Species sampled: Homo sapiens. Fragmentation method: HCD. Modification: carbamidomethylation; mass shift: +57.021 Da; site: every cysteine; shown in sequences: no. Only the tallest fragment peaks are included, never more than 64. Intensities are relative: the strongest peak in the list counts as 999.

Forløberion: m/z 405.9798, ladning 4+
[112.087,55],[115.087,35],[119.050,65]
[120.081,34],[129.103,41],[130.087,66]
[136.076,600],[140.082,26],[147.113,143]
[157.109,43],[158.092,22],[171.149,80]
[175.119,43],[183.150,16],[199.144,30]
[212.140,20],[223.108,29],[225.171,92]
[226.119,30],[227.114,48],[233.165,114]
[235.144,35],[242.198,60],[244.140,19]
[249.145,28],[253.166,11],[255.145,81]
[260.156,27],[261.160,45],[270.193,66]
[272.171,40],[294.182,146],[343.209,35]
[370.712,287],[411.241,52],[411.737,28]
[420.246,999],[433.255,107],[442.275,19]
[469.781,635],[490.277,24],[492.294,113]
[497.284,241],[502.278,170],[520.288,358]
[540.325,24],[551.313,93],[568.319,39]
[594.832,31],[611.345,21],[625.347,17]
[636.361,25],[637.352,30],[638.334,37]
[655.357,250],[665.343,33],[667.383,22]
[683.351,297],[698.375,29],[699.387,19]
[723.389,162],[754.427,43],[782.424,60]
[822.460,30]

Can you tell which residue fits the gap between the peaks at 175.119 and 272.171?
The spacing comes out at 97.052. That corresponds to proline (P), residue mass 97.053.

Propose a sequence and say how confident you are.
* RIYSYVVSRPQPR - secure

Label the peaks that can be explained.
112.087 = imm R-NH3, 136.076 = imm Y, 157.109 = y1-H2O, 158.092 = y1-NH3, 171.149 = int(VV-CO), 175.119 = y1, 199.144 = int(VV), 226.119 = int(PQ), 242.198 = a2, 244.140 = int(SR), 249.145 = y4++, 253.166 = b2-NH3, 255.145 = y2-NH3, 270.193 = b2, 272.171 = y2, 343.209 = int(VSR), 370.712 = y6++, 411.241 = y7-H2O++, 411.737 = y7-NH3++, 420.246 = y7++, 433.255 = b3, 442.275 = int(VVSR), 469.781 = y8++, 492.294 = a4, 497.284 = y4, 502.278 = b4-H2O, 520.288 = b4, 551.313 = y9++, 594.832 = y10++, 611.345 = b10++, 636.361 = y5-NH3, 655.357 = a5, 665.343 = b5-H2O, 683.351 = b5, 723.389 = y6-NH3, 754.427 = a6, 782.424 = b6, 822.460 = y7-NH3

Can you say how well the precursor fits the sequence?
Compared with the calculated m/z (405.9797), the error amounts to +0.3 ppm.

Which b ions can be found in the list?
b2, b3, b4, b5, b6 and b10.

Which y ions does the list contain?
y1, y2, y4, y6, y7, y8, y9 and y10.